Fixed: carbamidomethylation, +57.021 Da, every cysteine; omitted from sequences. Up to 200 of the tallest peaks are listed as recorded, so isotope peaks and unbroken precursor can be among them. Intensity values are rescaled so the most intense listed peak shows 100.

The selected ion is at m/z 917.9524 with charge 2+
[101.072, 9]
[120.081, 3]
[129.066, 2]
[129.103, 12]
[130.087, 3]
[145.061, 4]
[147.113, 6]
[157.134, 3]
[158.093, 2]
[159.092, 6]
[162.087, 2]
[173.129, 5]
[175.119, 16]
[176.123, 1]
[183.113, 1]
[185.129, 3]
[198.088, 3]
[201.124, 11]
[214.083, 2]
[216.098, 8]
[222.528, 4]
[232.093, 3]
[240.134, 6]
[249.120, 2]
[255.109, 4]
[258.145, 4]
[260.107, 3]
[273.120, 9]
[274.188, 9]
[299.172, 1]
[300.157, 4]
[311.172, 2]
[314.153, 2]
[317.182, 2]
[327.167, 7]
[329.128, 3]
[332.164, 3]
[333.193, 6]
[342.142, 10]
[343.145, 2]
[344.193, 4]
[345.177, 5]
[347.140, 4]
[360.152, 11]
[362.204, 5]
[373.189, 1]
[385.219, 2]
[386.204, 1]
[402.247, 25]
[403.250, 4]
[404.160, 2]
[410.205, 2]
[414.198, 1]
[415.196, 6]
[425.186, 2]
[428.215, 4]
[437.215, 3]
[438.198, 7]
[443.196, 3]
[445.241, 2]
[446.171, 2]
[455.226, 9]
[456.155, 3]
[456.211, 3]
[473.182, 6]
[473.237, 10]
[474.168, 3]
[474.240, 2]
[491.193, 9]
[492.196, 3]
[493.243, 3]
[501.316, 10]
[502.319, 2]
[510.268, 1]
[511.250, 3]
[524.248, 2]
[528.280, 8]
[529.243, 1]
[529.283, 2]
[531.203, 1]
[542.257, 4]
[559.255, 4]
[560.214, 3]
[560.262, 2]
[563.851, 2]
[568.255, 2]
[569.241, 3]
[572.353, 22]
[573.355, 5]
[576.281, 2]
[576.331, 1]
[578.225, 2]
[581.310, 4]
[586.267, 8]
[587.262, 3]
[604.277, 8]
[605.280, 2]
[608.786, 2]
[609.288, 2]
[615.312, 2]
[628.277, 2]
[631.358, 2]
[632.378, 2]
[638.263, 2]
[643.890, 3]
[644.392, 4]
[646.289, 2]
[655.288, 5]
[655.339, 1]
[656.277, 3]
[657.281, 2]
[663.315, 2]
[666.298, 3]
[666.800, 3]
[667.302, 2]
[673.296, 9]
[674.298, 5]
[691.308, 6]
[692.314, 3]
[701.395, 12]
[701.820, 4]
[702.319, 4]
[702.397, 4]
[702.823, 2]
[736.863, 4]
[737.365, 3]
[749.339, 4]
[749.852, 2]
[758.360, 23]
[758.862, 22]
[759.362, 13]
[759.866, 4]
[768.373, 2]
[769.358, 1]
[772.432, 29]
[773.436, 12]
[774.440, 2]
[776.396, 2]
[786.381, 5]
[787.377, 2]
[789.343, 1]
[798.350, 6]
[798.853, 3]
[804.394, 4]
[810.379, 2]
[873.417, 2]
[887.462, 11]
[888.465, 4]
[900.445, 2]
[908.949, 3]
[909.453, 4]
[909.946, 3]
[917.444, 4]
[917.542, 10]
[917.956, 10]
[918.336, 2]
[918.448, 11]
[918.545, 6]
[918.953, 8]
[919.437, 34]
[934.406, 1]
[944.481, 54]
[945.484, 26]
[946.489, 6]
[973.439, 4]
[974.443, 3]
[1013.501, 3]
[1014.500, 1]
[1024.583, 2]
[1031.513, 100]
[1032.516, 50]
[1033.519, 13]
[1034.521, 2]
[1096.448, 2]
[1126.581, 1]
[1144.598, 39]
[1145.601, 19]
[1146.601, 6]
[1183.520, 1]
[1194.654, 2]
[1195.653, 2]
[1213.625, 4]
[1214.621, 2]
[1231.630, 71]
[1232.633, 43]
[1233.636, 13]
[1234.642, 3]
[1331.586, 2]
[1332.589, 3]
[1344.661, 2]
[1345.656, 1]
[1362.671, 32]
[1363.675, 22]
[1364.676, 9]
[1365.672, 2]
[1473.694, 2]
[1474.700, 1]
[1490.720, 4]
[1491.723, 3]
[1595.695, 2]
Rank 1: LSGSQMSLSGDAEAVQVR
Est. probability: 0.99
Modified residues: none
Bonds covered: 16 of 17
Protein: Synaptotagmin-like protein 1 (SYTL1, Q8IYJ3)
Location: 250-267
Observed mass: 1833.890 Da
Matched peaks: 1031.513 -> y10, 1231.630 -> y12, 944.481 -> y9, 1032.516 -> y10 iso1, 1232.633 -> y12 iso1, 1144.598 -> y11, 1362.671 -> y13, 772.432 -> y7, 945.484 -> y9 iso1, 402.247 -> y3, 1363.675 -> y13 iso1, 572.353 -> y5, 1145.601 -> y11 iso1, 175.119 -> y1, 1233.636 -> y12 iso2, 1033.519 -> y10 iso2, 773.436 -> y7 iso1, 701.395 -> y6, 360.152 -> int SGSQ, 887.462 -> y8, 201.124 -> b2, 473.237 -> b5, 501.316 -> y4, 917.956 -> parent++, 673.296 -> b7-H2O, 1364.676 -> y13 iso2, 273.120 -> int GSQ, 455.226 -> b5-H2O, 101.072 -> imm(Q), 274.188 -> y2, 604.277 -> b6, 216.098 -> int SQ, 586.267 -> b6-H2O, 327.167 -> b4-H2O, 691.308 -> b7, 946.489 -> y9 iso2, 1146.601 -> y11 iso2, 240.134 -> b3-H2O, 173.129 -> a2, 345.177 -> b4, 573.355 -> y5 iso1, 786.381 -> b8-H2O, 674.298 -> b7-H2O iso1, 888.465 -> y8 iso1, 428.215 -> int EAVQ, 300.157 -> int EAV, 255.109 -> int GSQ-H2O, 1490.720 -> y14, 258.145 -> b3, 145.061 -> int SG, 1213.625 -> y12-H2O, 736.863 -> y14-H2O++, 403.250 -> y3 iso1, 804.394 -> b8, 702.397 -> y6 iso1, 909.453 -> parent-H2O++ iso1, 347.140 -> int SQM, 692.314 -> b7 iso1, 232.093 -> int SGS, 260.107 -> int QM, 908.949 -> parent-H2O++, 456.211 -> b5-NH3, 1491.723 -> y14 iso1, 1013.501 -> y10-H2O, 332.164 -> int MSL, 198.088 -> int SQ-H2O, 329.128 -> int SQM-H2O, 1234.642 -> y12 iso3, 737.365 -> y14-H2O++ iso1, 663.315 -> a7, 445.241 -> a5, 317.182 -> a4, 787.377 -> b8-H2O iso1, 576.281 -> a6, 1214.621 -> y12-H2O iso1, 873.417 -> b9-H2O, 774.440 -> y7 iso2, 605.280 -> b6 iso1, 1344.661 -> y13-H2O, 1473.694 -> y14-NH3, 776.396 -> a8, 214.083 -> int SGS-H2O, 474.240 -> b5 iso1, 314.153 -> int MSL-H2O, 385.219 -> y3-NH3, 502.319 -> y4 iso1, 1034.521 -> y10 iso3, 404.160 -> int GSQM, 1365.672 -> y13 iso3, 158.093 -> y1-NH3, 176.123 -> y1 iso1, 1126.581 -> y11-H2O, 183.113 -> b2-H2O, 1474.700 -> y14-NH3 iso1, 1345.656 -> y13-H2O iso1, 299.172 -> int AVQ, 1014.500 -> y10-H2O iso1

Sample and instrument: The sample originates from Homo sapiens. The sample: material: bladder tissue; method: LC-MS/MS, Q Exactive HF. Fragment ions were generated by HCD.